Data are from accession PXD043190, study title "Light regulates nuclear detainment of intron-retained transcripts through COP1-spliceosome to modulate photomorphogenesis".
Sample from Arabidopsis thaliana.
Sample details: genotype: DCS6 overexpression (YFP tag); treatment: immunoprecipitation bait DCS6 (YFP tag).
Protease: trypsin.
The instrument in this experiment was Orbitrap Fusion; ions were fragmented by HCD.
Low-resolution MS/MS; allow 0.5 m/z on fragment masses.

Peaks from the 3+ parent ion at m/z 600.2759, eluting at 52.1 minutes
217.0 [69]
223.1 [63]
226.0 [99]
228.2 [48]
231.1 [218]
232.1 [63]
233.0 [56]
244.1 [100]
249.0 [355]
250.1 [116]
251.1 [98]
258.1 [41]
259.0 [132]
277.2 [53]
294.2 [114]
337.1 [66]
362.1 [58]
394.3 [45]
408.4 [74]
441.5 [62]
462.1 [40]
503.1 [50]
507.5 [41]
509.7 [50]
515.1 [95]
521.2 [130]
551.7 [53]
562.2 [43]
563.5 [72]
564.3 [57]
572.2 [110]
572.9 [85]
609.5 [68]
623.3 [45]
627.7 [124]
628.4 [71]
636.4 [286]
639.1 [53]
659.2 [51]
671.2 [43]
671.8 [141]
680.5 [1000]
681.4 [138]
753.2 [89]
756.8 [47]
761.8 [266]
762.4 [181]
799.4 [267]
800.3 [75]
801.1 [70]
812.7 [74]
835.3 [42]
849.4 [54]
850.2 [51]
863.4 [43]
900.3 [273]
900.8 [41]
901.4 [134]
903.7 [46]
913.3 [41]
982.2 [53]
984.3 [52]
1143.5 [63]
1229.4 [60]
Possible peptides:
1. EFYSEDKTYDLNFK - 99%
Mods: none; Molecular formula: C83H115N17O28; Calculated monoisotopic mass: 1797.8097 Da; Error: -2.2 ppm; Cleavages seen: 10 of 13; Order not shown by the fragments: S4-E5, L11-N12, F13-K14
Fragment annotation: 249.0 is a2 | 259.0 is b2-H2O | 294.2 is y2 | 515.1 is y8^2 | 521.2 is y4 | 572.2 is y9^2 | 627.7 is y10-H2O^2 | 636.4 is y5 | 671.8 is y11-NH3^2 or y11-H2O^2 | 680.5 is y11^2 | 753.2 is b6-H2O or b12^2 | 761.8 is y12^2 | 799.4 is y6 | 800.3 is y6+i | 835.3 is y13^2 | 900.3 is y7 | 1143.5 is y9